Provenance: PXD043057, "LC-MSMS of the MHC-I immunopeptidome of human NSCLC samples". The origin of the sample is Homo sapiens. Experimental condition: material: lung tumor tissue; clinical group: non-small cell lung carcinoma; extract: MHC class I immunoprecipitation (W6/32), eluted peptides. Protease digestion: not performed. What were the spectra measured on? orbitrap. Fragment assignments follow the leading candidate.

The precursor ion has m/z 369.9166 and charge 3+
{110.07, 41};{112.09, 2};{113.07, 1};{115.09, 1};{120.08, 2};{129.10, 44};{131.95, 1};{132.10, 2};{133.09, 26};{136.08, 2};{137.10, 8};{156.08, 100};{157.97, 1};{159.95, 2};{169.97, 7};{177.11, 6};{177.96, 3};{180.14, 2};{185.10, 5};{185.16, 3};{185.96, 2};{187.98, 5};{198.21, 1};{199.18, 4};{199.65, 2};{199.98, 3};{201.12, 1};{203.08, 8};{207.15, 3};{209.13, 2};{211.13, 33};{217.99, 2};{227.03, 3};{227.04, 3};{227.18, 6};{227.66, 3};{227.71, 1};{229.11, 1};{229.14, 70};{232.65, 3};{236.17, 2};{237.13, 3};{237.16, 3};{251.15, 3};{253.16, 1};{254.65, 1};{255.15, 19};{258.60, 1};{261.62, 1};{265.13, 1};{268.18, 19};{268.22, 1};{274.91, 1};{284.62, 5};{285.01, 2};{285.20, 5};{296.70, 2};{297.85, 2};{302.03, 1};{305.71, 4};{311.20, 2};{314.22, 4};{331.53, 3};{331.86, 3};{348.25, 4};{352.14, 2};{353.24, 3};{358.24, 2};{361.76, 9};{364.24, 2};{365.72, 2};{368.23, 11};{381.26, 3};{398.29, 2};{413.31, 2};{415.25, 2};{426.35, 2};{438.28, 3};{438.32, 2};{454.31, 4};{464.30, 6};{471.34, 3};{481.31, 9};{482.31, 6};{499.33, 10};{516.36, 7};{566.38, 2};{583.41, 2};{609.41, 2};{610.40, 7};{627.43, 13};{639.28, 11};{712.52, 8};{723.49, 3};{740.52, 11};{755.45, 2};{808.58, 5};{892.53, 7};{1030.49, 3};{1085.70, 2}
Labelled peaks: immonium H 110.07, immonium R-NH3 112.09, y1 156.08, int. LL-CO 199.18, b3++ 199.65, int. LL 227.18, y2-H2O 237.13, y2 255.15, b2-NH3 268.18, b2 285.20, b5-NH3++ 305.71, b5++ 314.22, b6-H2O++ 361.76, y3 368.23, b3-NH3 381.26, b3 398.29, a4 471.34, y4 481.31, b4-NH3 482.31, b4 499.33, y5 609.41, b5-NH3 610.40, b5 627.43, a6 712.52, b6-NH3 723.49, b6 740.52
Likeliest peptide: KRLTKLLVH
Conf.: 0.99
Calculated mass: 1106.7288 Da; Precursor error: -0.7 ppm; Matched intensity: 45%; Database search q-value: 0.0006; Protein match: Membrane-spanning 4-domains subfamily A member 6A (MS4A6A, Q9H2W1); Order not fixed by the main ion series: K1-R2